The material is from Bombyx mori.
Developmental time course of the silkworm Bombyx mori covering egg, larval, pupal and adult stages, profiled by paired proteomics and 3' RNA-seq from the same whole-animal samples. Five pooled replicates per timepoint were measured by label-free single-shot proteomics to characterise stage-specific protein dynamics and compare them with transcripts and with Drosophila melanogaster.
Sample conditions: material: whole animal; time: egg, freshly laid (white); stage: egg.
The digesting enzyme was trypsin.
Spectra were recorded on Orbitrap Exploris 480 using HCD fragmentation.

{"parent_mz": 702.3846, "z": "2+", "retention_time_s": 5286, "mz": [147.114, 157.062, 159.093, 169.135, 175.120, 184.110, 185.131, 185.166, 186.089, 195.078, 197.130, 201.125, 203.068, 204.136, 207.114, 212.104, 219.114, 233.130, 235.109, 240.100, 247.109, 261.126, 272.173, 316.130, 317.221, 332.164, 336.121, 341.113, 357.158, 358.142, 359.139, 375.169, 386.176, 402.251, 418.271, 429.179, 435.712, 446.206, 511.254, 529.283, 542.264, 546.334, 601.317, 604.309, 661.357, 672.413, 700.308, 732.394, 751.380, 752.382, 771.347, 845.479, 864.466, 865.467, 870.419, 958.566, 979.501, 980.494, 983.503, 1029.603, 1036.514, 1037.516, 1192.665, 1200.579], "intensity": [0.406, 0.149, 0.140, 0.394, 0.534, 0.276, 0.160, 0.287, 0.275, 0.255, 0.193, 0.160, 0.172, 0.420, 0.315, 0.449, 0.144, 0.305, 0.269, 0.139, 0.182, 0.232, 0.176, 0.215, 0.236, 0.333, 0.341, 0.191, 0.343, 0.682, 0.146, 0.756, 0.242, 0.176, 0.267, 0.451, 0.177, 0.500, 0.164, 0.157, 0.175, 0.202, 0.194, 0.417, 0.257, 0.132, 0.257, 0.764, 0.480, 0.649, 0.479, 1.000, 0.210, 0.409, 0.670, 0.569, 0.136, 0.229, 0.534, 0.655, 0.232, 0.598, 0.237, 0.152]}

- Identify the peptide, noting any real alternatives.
  1. NPYAIIADQTLGK | 99%

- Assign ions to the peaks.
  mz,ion
147.114,y1+
184.110,a2+
185.131,int(AI)
195.078,b2-NH3+
204.136,y2+
207.114,int(YA-CO)
212.104,b2+
233.130,int(PY-CO)
235.109,int(YA)
261.126,int(PY)
317.221,y3+
332.164,int(PYA)
357.158,b3-H2O+
358.142,b3-NH3+
375.169,b3+
418.271,y4+
429.179,b4-NH3+
446.206,b4+
542.264,b5-NH3+
546.334,y5+
661.357,y6+
732.394,y7+
845.479,y8+
958.566,y9+
1029.603,y10+
1192.665,y11+
Likely also present: SDYGDLFSDNIR, charge 2, m/z 701.32; its peaks: y1+ 175.120, b2+ 203.068, y3+ 402.251, y5+ 604.309, y6+ 751.380, y7+ 864.466, y9+ 1036.514